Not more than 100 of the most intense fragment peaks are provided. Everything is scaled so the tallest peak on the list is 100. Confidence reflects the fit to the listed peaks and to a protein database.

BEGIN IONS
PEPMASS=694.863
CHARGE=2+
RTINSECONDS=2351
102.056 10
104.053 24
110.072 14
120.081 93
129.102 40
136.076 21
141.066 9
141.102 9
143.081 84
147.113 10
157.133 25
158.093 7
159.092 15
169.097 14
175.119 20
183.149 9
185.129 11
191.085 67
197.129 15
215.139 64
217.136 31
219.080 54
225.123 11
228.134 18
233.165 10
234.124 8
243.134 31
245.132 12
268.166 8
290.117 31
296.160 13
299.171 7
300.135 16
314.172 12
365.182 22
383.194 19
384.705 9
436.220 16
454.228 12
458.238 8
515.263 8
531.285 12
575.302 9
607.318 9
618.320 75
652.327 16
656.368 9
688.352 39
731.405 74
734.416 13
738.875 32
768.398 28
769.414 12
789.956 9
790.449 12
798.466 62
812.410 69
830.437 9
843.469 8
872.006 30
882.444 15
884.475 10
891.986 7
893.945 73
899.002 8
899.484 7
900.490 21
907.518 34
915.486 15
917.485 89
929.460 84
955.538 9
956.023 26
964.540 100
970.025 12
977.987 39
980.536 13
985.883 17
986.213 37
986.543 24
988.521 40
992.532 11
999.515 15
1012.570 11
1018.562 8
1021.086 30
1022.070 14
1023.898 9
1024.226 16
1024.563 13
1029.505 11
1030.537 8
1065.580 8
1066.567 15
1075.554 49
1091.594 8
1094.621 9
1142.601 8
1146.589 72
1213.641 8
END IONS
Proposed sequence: ELASAWLSNLER - firm, 99%
Modifications: none
Chemical formula: C61H97N17O20
Explained intensity: 26%
Order not shown by the fragments: E1-L2, N9-E11
Peak identities:
917.49 y7+
618.32 y5+
731.41 y6+
1146.59 y10+
215.14 a2+
1075.55 y9+
988.52 y8+
243.13 b2+
175.12 y1+
383.19 b4-H2O+
159.09 imm. W
296.16 b3-H2O+
531.29 y4+
314.17 b3+
454.23 b5-H2O+
225.12 b2-H2O+
102.06 a1+
458.24 internal SAWL
158.09 y1-NH3+

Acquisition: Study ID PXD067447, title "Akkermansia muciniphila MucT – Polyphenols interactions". Taxon: Akkermansia muciniphila ATCC BAA-835. Recorded for this sample: strain: MucT (ATCC BAA-835); material: cells; medium: basal medium; treatment: vehicle control; time: 12 h. enzyme=trypsin. Tandem mass spectra were obtained on Orbitrap Exploris 480 by means of HCD fragmentation.